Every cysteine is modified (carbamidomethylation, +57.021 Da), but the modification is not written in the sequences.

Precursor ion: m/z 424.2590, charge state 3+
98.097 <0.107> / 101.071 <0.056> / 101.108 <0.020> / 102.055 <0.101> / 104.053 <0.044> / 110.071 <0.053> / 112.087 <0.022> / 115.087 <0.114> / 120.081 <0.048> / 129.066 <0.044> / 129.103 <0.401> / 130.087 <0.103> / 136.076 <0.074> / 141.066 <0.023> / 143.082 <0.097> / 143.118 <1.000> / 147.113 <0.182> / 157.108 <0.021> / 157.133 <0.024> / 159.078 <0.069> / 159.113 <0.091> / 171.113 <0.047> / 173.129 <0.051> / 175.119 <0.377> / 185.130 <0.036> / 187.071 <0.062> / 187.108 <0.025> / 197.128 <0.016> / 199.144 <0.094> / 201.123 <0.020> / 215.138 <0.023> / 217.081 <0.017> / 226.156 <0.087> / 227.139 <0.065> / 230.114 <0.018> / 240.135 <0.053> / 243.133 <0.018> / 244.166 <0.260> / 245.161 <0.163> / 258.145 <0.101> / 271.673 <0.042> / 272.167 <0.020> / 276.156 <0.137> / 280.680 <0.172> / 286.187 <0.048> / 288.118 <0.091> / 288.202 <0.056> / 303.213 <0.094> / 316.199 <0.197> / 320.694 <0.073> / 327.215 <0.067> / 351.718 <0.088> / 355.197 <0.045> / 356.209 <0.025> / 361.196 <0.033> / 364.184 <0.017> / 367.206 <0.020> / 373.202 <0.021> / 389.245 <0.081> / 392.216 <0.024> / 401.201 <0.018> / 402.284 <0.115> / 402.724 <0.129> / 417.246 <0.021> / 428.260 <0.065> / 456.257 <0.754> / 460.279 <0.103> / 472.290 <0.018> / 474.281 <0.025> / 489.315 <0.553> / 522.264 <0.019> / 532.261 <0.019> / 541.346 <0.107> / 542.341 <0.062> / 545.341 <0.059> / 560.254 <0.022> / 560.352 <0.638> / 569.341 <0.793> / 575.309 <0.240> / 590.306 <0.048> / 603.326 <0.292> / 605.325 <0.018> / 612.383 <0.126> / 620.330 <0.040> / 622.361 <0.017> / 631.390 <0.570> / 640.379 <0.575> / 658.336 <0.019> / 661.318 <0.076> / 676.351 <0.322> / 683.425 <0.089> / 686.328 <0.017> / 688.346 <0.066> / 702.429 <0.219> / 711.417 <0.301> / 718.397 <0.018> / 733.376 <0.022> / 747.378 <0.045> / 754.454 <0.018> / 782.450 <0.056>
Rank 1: RVAELAAASVKR [secure]
Modified residues: none
Precursor mass error: +2.7 ppm
Intensity explained: 68%
Bond coverage: 9 of 11
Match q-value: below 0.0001
Neutral mass: 1269.755 Da
Matched peaks: 101.108: imm(K), 102.055: imm(E), 112.087: imm(R-NH3), 115.087: internal AA-CO, 120.081: b2-NH3++, 141.066: internal AS-H2O, 143.082: internal AA, 143.118: internal VA-CO, 157.108: y1-H2O, 157.133: internal LA-CO, 159.078: internal AS, 159.113: internal SV-CO, 171.113: internal VA, 175.119: y1, 185.130: internal LA, 187.108: internal SV, 215.138: internal EL-CO, 230.114: internal AAS, 240.135: internal ASV-H2O, 243.133: internal EL, 245.161: y4++, 258.145: internal ASV, 271.673: y5-H2O++, 272.167: y5-NH3++, 280.680: y5++, 286.187: y2-NH3, 303.213: y2, 316.199: y6++, 320.694: b6++, 327.215: b3, 351.718: y7++, 356.209: b7++, 402.284: y3, 428.260: a4, 456.257: b4, 472.290: y4-NH3, 489.315: y4, 541.346: a5, 542.341: y5-H2O, 560.352: y5, 569.341: b5, 612.383: a6, 631.390: y6, 640.379: b6, 683.425: a7, 702.429: y7, 711.417: b7, 754.454: a8, 782.450: b8

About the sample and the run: The biological material was derived from Burkholderia sp. H5.7(2011). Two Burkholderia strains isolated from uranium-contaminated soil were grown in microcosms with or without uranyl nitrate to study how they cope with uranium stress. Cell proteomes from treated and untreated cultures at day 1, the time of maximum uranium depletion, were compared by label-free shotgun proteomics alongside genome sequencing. Conditions of this sample: strain: SRS-46; genome: SAMN08567954; material: cells; treatment: untreated (no uranium); dose: 0 µM uranium; time: 1 day; medium: 4 M medium with 0.04% yeast extract. The digest was prepared with trypsin. The measurements were made on Q Exactive.